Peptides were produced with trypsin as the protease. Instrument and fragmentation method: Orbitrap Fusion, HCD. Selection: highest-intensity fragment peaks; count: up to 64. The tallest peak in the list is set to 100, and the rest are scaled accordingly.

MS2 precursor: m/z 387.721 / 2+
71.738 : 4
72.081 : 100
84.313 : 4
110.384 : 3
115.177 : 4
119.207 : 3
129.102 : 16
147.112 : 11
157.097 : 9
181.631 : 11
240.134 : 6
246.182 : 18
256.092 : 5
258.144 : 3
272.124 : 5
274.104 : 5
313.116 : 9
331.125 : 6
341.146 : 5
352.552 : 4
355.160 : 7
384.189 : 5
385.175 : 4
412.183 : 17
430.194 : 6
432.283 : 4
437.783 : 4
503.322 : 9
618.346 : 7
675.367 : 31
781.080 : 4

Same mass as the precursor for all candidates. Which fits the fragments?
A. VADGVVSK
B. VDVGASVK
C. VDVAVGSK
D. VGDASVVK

D, VGDASVVK. The matched b and y ions number 3 for A, 3 for B, 2 for C and 9 for D.

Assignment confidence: 99%
Ions assigned: 72.08 = imm. V, 129.10 = a2, 147.11 = y1, 157.10 = b2, 240.13 = int(ASV-H2O), 246.18 = y2, 256.09 = int(DAS-H2O), 258.14 = int(ASV), 272.12 = b3, 274.10 = int(DAS), 331.13 = int(GDAS), 412.18 = b5-H2O, 430.19 = b5, 432.28 = y4, 503.32 = y5, 618.35 = y6, 675.37 = y7